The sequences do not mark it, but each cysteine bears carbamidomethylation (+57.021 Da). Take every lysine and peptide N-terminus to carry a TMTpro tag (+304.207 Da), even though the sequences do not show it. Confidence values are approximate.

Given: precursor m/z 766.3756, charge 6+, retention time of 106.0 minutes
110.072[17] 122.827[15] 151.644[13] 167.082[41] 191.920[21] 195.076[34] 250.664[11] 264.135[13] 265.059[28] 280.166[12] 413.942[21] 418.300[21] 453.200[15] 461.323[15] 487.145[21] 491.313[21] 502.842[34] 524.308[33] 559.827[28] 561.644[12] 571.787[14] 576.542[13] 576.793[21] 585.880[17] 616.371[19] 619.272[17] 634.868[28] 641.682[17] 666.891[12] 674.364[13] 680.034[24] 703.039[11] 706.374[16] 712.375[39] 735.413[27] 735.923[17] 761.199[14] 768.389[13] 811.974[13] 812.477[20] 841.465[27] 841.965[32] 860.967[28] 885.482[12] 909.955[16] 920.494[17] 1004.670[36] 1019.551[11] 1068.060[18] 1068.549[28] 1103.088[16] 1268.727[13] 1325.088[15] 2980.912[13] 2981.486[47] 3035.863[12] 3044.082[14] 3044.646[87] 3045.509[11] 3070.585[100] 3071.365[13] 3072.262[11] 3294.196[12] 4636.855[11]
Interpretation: IAKT[Phospho]PS[Phospho]PPEEPSPLPS[Phospho]PTAS[Phospho]PNHTLAPASPAPVRPR (prob. 0.30) or IAKT[Phospho]PS[Phospho]PPEEPS[Phospho]PLPS[Phospho]PTASPNHTLAPASPAPVRPR (prob. 0.25) or IAKT[Phospho]PS[Phospho]PPEEPS[Phospho]PLPSPTAS[Phospho]PNHTLAPASPAPVRPR (prob. 0.20)
Ions assigned, taking the likeliest candidate:
1004.670: b4-H3PO4
502.842: b4-H3PO4(2+)
524.308: y10(2+)
860.967: b10-H3PO4(2+)
559.827: y11(2+)
634.868: b6-H3PO4(2+)
418.300: b1
616.371: y12(2+)
110.072: imm(H)
909.955: b10(2+)
461.323: b3(2+)
453.200: internal-PPEE
1268.727: b6-H3PO4
666.891: y13(2+)

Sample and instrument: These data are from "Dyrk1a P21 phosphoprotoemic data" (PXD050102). Sample: Mus musculus. Sample details: material: whole brain; time: postnatal day 21; extract: phosphopeptide immunoaffinity enrichment. Protein cleavage by trypsin. Setup: Orbitrap Fusion, HCD.